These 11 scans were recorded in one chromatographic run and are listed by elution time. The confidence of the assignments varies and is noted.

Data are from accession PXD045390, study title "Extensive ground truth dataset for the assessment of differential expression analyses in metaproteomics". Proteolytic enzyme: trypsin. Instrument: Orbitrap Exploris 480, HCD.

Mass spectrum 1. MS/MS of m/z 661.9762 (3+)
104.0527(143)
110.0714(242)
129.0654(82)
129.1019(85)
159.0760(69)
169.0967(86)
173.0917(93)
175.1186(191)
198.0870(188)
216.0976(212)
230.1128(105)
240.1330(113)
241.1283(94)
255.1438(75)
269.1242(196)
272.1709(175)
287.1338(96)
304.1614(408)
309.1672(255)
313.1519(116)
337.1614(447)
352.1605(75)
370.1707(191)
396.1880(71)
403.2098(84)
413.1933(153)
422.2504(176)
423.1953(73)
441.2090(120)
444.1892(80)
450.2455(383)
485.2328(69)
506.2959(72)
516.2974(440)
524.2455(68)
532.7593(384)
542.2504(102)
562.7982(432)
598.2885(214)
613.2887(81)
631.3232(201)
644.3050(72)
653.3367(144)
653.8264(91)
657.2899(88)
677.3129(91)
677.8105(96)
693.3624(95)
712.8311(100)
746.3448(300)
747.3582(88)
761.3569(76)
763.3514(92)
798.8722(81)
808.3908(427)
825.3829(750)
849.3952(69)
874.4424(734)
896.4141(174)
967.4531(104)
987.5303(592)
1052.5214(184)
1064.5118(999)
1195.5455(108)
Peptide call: AGSATATAGTMPAAPAHTDER (99%)
Modified residues: none | Calculated mass: 1982.9116 Da | Mass error: -2.4 ppm | Bonds covered: 15 of 20
Ion assignments: imm M (104.0527) | imm H (110.0714) | b(2) (129.0654) | internal-SA (159.0760) | internal-PA (169.0967) | internal-AT (173.0917) | y(1) (175.1186) | b(3)-H2O (198.0870) | b(3) (216.0976) | internal-TAG (230.1128) | internal-PAA (240.1330) | b(4)-H2O (269.1242) | b(4) (287.1338) | y(2) (304.1614) | b(5)-H2O (370.1707) | y(7) 2+ (413.1933) | b(6)-H2O (441.2090) | y(10)-NH3 2+ (524.2455) | y(10) 2+ (532.7593) | b(7)-H2O (542.2504) | b(8)-H2O (613.2887) | y(5) (657.2899) | y(13) 2+ (677.3129) | y(13) 2+ 13C (677.8105) | y(14) 2+ (712.8311) | y(15) 2+ (763.3514) | y(16) 2+ (798.8722) | y(7) (825.3829) | y(17) 2+ (849.3952) | y(8) (896.4141) | y(9) (967.4531) | y(10) (1064.5118) | y(11) (1195.5455)
Looks chimeric with: GAAHLKDDIMPR [z=2] - y(2) (272.1709) | b(4) (337.1614) | y(3) (403.2098) | b(5) (450.2455) | y(4) (516.2974) | y(5) (631.3232) | b(7) (693.3624) | y(6) (746.3448) | b(8) (808.3908) | y(7) (874.4424) | y(8) (987.5303) | b(10) (1052.5214)

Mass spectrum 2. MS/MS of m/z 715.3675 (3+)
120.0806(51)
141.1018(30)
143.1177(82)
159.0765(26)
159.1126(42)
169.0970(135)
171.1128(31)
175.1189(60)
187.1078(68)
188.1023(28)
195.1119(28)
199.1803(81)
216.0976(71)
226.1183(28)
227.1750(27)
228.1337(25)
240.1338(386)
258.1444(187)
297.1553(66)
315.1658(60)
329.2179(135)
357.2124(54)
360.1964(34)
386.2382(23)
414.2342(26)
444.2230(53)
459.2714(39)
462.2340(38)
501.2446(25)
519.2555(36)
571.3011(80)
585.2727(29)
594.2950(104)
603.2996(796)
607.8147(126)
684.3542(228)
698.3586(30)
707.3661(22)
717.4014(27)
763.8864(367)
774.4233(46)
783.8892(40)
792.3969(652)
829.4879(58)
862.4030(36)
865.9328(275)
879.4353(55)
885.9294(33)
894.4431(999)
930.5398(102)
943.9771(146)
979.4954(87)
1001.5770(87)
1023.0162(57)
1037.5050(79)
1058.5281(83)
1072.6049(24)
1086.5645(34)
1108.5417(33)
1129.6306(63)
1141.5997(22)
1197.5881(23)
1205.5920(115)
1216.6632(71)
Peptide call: no peptide assigned

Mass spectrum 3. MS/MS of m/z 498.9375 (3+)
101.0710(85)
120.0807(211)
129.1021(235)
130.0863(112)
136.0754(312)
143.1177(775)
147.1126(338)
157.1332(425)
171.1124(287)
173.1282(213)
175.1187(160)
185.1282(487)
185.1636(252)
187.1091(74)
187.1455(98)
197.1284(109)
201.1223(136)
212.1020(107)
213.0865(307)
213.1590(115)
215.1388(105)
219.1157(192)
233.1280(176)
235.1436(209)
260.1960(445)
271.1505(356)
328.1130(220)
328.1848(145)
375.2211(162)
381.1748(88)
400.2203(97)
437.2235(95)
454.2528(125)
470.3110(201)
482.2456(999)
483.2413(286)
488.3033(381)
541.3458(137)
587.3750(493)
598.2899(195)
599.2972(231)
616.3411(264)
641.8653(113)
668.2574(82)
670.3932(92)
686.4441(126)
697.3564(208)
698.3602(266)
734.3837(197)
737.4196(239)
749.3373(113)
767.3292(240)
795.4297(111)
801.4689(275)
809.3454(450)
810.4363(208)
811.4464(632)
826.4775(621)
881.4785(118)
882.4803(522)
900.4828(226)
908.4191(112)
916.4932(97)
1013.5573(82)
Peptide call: RNPNPDDVVIDIK (99%)
Modified residues: none | Calculated mass: 1493.7838 Da | Mass error: +4.6 ppm | Bonds covered: 10 of 12
Ion assignments: y(1)-H2O (129.1021) | y(1)-NH3 (130.0863) | y(1) (147.1126) | y(2) (260.1960) | b(2) (271.1505) | internal-PDD (328.1130) | internal-VID (328.1848) | y(3) (375.2211) | a(4) (454.2528) | b(4) (482.2456) | y(4) (488.3033) | y(5) (587.3750) | y(6) (686.4441) | y(7) (801.4689) | b(7) (809.3454) | b(8) (908.4191) | y(8) (916.4932) | y(9) (1013.5573)

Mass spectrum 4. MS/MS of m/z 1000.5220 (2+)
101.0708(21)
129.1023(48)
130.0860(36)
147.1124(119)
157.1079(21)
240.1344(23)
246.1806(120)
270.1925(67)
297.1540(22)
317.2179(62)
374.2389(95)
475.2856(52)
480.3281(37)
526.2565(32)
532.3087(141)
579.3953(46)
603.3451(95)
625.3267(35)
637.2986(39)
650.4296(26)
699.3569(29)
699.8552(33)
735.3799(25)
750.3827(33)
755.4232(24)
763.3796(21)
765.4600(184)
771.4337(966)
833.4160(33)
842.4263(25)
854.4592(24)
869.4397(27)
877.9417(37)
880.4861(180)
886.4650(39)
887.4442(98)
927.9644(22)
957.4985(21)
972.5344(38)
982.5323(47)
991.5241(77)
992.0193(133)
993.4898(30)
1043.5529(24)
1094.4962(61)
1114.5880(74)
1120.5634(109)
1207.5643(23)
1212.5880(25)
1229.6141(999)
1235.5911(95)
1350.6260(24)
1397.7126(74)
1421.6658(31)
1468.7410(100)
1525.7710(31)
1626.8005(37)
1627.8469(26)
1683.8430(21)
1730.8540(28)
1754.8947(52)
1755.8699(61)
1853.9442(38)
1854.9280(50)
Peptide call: RIPIVADDYADPAAGTGAVK (99%)
Modified residues: none | Calculated mass: 1999.0375 Da | Mass error: -4.0 ppm | Bonds covered: 16 of 19
Ion assignments: y(1)-H2O (129.1023) | y(1)-NH3 (130.0860) | y(1) (147.1124) | internal-PAA (240.1344) | y(2) (246.1806) | b(2) (270.1925) | internal-PAAG (297.1540) | y(3) (317.2179) | y(4) (374.2389) | y(5) (475.2856) | b(4) (480.3281) | y(6) (532.3087) | b(5) (579.3953) | y(7) (603.3451) | b(6) (650.4296) | b(13) 2+ (699.3569) | b(13) 2+ 13C (699.8552) | b(15) 2+ (763.3796) | b(7) (765.4600) | y(9) (771.4337) | b(17)-H2O 2+ (833.4160) | b(17) 2+ (842.4263) | y(10)-NH3 (869.4397) | b(18) 2+ (877.9417) | b(8) (880.4861) | y(10) (886.4650) | y(11) (957.4985) | p-H2O 2+ (991.5241) | p-NH3 2+ (992.0193) | b(9) (1043.5529) | b(10) (1114.5880) | y(12) (1120.5634) | b(11)-NH3 (1212.5880) | b(11) (1229.6141) | y(13) (1235.5911) | y(14) (1350.6260) | b(13) (1397.7126) | y(15) (1421.6658) | b(14) (1468.7410) | b(15) (1525.7710) | b(16) (1626.8005) | b(17) (1683.8430) | y(18) (1730.8540) | b(19) (1853.9442)

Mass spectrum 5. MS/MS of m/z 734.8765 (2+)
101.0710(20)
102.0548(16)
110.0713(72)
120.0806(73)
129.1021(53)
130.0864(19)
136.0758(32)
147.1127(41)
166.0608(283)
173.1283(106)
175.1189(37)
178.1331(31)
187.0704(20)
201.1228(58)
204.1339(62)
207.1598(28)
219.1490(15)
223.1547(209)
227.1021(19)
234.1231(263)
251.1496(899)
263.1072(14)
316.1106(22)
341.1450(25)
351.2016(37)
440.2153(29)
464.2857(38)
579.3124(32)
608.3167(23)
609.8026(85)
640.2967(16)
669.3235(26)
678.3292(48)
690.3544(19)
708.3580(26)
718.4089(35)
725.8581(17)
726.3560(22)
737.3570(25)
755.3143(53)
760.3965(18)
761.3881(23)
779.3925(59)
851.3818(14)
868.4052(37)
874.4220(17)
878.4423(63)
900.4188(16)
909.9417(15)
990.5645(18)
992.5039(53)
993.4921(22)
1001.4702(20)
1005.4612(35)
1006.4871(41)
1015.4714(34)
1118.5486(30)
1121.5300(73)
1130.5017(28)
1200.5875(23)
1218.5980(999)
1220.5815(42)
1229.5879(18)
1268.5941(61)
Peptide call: LHPENVAEDLFGK (99%)
Modified residues: none | Calculated mass: 1467.7358 Da | Mass error: +1.8 ppm | Bonds covered: 10 of 12
Ion assignments: imm E (102.0548) | imm H (110.0713) | imm F (120.0806) | y(1)-H2O (129.1021) | y(1)-NH3 (130.0864) | y(1) (147.1127) | y(2) (204.1339) | a(2) (223.1547) | internal-PE (227.1021) | b(2) (251.1496) | internal-PEN (341.1450) | y(3) (351.2016) | internal-PENV (440.2153) | y(4) (464.2857) | y(5) (579.3124) | y(11) 2+ (609.8026) | internal-PENVAE (640.2967) | y(12)-H2O 2+ (669.3235) | y(12) 2+ (678.3292) | b(6) (690.3544) | y(6) (708.3580) | p-NH3 2+ (726.3560) | b(7) (761.3881) | y(7) (779.3925) | y(9) (992.5039) | b(9) (1005.4612) | b(10) (1118.5486) | y(11)-H2O (1200.5875) | y(11) (1218.5980)
Looks chimeric with: ADEAAAGFDKVETYEAFQSR [z=3] - y(1) (175.1189) | b(2) (187.0704) | b(3) (316.1106) | y(5) (608.3167) | y(6) (737.3570) | y(7) (900.4188) | y(8) (1001.4702) | y(9) (1130.5017)

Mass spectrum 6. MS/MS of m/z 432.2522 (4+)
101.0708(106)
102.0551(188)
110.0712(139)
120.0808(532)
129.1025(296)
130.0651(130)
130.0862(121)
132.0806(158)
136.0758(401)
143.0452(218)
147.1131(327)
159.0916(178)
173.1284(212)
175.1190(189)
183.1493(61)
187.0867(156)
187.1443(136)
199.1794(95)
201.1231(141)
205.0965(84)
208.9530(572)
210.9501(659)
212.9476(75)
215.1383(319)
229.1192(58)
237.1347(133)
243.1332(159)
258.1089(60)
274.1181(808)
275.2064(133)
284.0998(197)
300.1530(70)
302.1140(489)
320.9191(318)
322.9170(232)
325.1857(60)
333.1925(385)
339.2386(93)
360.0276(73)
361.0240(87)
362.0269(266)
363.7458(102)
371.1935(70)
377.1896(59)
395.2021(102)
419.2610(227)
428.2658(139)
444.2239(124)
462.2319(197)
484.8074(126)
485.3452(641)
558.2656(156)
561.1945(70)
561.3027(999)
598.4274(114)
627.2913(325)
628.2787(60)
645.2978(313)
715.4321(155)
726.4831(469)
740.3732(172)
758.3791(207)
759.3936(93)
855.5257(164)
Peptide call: VHSAYSLLEGALPLKK (99%)
Modified residues: none | Calculated mass: 1724.9825 Da | Mass error: -1.6 ppm | Bonds covered: 11 of 15
Ion assignments: imm E (102.0551) | imm H (110.0712) | y(1)-H2O (129.1025) | y(1)-NH3 (130.0862) | imm Y (136.0758) | y(1) (147.1131) | b(2) (237.1347) | internal-EGA (258.1089) | y(2) (275.2064) | internal-LEG (300.1530) | internal-PLK (339.2386) | y(7) 2+ (363.7458) | internal-LEGA (371.1935) | b(4)-H2O (377.1896) | b(4) (395.2021) | y(8)-H2O 2+ (419.2610) | y(8) 2+ (428.2658) | y(9) 2+ (484.8074) | y(4) (485.3452) | b(5) (558.2656) | y(5) (598.4274) | b(6)-H2O (627.2913) | b(6) (645.2978) | y(7) (726.4831) | b(7)-H2O (740.3732) | b(7) (758.3791) | y(8) (855.5257)

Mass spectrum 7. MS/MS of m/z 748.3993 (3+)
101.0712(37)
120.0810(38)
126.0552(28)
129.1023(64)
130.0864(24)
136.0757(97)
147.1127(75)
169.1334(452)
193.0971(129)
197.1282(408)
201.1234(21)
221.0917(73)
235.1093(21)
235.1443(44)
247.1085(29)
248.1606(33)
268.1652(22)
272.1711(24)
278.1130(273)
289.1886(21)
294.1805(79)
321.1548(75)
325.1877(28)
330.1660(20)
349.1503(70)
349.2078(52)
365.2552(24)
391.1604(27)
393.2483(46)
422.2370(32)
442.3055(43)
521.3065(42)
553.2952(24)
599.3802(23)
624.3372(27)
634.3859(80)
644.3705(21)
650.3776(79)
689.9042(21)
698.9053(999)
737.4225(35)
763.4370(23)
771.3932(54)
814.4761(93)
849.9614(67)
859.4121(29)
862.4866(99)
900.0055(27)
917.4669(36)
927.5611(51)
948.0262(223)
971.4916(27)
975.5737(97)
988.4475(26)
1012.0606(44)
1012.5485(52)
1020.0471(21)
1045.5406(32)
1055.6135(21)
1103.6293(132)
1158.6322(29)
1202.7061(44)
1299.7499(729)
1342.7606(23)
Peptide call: GYGAPVAEGVAILKVEEAEAAAK (90%)
Modified residues: none | Calculated mass: 2242.1845 Da | Mass error: -3.8 ppm | Bonds covered: 10 of 22
Ion assignments: y(1)-H2O (129.1023) | y(1)-NH3 (130.0864) | imm Y (136.0757) | y(1) (147.1127) | a(2) (193.0971) | y(2)-NH3 (201.1234) | b(2) (221.0917) | internal-APV (268.1652) | b(3) (278.1130) | y(3) (289.1886) | a(4) (321.1548) | internal-GAPV (325.1877) | b(4) (349.1503) | internal-PVAEGV (553.2952) | y(17) 2+ (849.9614) | y(9) (917.4669) | y(19) 2+ (948.0262) | y(21) 2+ (1012.0606) | y(10) (1045.5406) | y(11) (1158.6322) | y(13) (1342.7606)
Looks chimeric with: VPPVQLLDATLTTK [z=2] - b(2) (197.1282) | y(2) (248.1606) | b(3) (294.1805) | y(3) (349.2078) | b(4) (393.2483) | b(5) (521.3065) | y(8) (862.4866) | y(9) (975.5737) | y(10) (1103.6293) | y(12) (1299.7499)

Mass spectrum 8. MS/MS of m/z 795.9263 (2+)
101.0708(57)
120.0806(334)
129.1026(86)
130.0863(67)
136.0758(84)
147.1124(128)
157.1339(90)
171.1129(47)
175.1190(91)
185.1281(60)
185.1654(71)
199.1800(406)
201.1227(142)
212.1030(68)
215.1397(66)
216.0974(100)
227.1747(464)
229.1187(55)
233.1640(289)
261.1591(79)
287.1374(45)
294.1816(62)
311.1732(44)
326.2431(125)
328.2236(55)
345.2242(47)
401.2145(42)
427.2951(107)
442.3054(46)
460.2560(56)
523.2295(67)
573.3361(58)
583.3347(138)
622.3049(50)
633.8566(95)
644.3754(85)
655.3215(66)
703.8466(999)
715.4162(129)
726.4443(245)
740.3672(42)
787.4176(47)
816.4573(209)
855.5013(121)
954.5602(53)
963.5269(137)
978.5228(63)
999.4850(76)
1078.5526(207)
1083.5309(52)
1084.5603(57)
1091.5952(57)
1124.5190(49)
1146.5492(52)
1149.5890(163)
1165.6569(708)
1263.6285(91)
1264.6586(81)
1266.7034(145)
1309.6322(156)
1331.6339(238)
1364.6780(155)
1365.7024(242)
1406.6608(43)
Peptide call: LITNADFTAALDVAR (99%)
Modified residues: none | Calculated mass: 1589.8413 Da | Mass error: -2.1 ppm | Bonds covered: 12 of 14
Ion assignments: imm F (120.0806) | y(1) (175.1190) | a(2) (199.1800) | b(2) (227.1747) | internal-TNA (287.1374) | b(3) (328.2236) | y(3) (345.2242) | y(4) (460.2560) | y(5) (573.3361) | y(6) (644.3754) | y(7) (715.4162) | p-NH3 2+ (787.4176) | y(8) (816.4573) | y(9) (963.5269) | y(10) (1078.5526) | y(11) (1149.5890) | y(12) (1263.6285) | y(13) (1364.6780)
Looks chimeric with: LLVTPNVEPEVIIR [z=2] - b(3) (326.2431) | y(8) (954.5602) | y(10) (1165.6569) | y(11) (1266.7034)

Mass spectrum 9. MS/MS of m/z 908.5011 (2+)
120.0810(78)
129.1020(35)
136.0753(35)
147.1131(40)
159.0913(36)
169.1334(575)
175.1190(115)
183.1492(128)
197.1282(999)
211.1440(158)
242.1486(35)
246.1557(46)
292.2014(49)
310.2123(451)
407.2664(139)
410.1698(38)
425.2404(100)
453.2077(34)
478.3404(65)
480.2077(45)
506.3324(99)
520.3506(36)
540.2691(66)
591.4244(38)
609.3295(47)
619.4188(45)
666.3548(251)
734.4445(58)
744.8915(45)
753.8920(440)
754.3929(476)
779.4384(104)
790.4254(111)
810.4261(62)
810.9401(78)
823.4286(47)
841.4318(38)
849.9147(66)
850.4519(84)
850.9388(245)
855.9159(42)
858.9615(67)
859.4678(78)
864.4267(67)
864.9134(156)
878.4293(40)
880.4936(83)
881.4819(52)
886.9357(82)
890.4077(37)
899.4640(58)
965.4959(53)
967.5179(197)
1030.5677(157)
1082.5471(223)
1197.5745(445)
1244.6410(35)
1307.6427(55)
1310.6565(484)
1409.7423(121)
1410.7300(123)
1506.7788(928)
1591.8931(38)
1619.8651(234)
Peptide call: VPLPVIDDSTIGSYLAR (99%)
Modified residues: none | Calculated mass: 1814.9778 Da | Mass error: +5.4 ppm | Bonds covered: 14 of 16
Ion assignments: imm Y (136.0753) | a(2) (169.1334) | y(1) (175.1190) | internal-PL-CO (183.1492) | b(2) (197.1282) | internal-PL (211.1440) | y(2) (246.1557) | b(3)-H2O (292.2014) | b(3) (310.2123) | b(4) (407.2664) | internal-PVID (425.2404) | a(5) (478.3404) | b(5) (506.3324) | internal-PLPVI (520.3506) | internal-PVIDD (540.2691) | a(6) (591.4244) | y(5) (609.3295) | b(6) (619.4188) | y(6) (666.3548) | b(7) (734.4445) | y(14)-H2O 2+ (744.8915) | y(14) 2+ (753.8920) | y(14) 2+ 13C (754.3929) | y(7) (779.4384) | y(16)-NH3 2+ (850.4519) | y(16) 2+ (858.9615) | y(16) 2+ 13C (859.4678) | y(8) (880.4936) | y(9) (967.5179) | y(10) (1082.5471) | y(11) (1197.5745) | y(12) (1310.6565) | y(14) (1506.7788) | y(15) (1619.8651)

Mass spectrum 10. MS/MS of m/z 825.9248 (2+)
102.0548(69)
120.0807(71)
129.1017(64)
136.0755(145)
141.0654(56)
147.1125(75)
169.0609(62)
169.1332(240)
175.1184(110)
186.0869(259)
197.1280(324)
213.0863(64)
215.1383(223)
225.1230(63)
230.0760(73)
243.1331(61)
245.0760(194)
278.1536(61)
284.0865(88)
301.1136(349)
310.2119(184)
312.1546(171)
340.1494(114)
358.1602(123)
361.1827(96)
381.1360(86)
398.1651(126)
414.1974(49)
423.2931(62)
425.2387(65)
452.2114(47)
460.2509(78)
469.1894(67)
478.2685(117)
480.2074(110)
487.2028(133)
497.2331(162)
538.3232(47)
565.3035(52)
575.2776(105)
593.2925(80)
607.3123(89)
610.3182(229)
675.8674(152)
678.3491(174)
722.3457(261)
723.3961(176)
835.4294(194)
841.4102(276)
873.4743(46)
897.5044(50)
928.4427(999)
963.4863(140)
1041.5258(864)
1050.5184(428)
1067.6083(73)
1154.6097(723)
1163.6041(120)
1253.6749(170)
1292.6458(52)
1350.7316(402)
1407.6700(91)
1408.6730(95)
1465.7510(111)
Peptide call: ANDPVLLSYAESLMK (99%)
Modified residues: none | Calculated mass: 1649.8335 Da | Mass error: +1.0 ppm | Bonds covered: 12 of 14
Ion assignments: imm E (102.0548) | y(1)-H2O (129.1017) | imm Y (136.0755) | y(1) (147.1125) | b(2)-NH3 (169.0609) | internal-PV-CO (169.1332) | b(2) (186.0869) | internal-PV (197.1280) | internal-DP (213.0863) | internal-ND (230.0760) | y(2) (278.1536) | b(3)-NH3 (284.0865) | b(3) (301.1136) | internal-PVL (310.2119) | internal-DPV (312.1546) | b(4)-NH3 (381.1360) | b(4) (398.1651) | internal-PVLL (423.2931) | internal-DPVL (425.2387) | y(4) (478.2685) | b(5)-NH3 (480.2074) | b(5) (497.2331) | b(6)-NH3 (593.2925) | y(5) (607.3123) | b(6) (610.3182) | y(12) 2+ (675.8674) | y(6) (678.3491) | b(7) (723.3961) | y(7) (841.4102) | y(8) (928.4427) | y(9) (1041.5258) | y(10) (1154.6097) | y(11) (1253.6749) | y(12) (1350.7316) | y(13) (1465.7510)
Looks chimeric with: EIDELSQIFDVADR [z=2] - y(1) (175.1184) | b(2) (243.1331) | b(3) (358.1602) | y(3) (361.1827) | y(4) (460.2509) | b(4) (487.2028) | y(5) (575.2776) | y(6) (722.3457) | y(7) (835.4294) | y(8) (963.4863) | y(9) (1050.5184) | y(10) (1163.6041) | y(11) (1292.6458) | y(12) (1407.6700)

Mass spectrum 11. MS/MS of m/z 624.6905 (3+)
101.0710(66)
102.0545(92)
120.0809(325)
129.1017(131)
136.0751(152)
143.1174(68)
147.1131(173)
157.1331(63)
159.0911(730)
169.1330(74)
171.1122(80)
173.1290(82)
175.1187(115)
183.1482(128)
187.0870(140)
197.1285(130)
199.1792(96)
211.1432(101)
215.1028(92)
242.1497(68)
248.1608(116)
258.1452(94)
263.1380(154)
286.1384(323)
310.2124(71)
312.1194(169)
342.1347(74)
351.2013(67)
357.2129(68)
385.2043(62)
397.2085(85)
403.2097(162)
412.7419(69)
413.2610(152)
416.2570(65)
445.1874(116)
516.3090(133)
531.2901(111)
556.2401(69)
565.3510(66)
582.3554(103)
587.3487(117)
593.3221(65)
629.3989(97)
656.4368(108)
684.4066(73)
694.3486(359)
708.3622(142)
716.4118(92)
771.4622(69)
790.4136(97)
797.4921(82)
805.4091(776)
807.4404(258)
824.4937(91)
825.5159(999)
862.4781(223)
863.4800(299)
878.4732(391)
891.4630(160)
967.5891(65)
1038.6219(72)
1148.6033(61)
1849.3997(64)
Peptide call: QLLNIIEAVALYDQIR (98%)
Modified residues: none | Calculated mass: 1871.0516 Da | Mass error: -1.1 ppm | Bonds covered: 9 of 15
Ion assignments: a(1) (101.0710) | imm E (102.0545) | imm Y (136.0751) | y(1) (175.1187) | b(2) (242.1497) | y(3) (416.2570) | y(4) (531.2901) | b(5) (582.3554) | y(5) (694.3486) | y(6)-NH3 (790.4136) | y(6) (807.4404) | b(7) (824.4937) | y(7) (878.4732)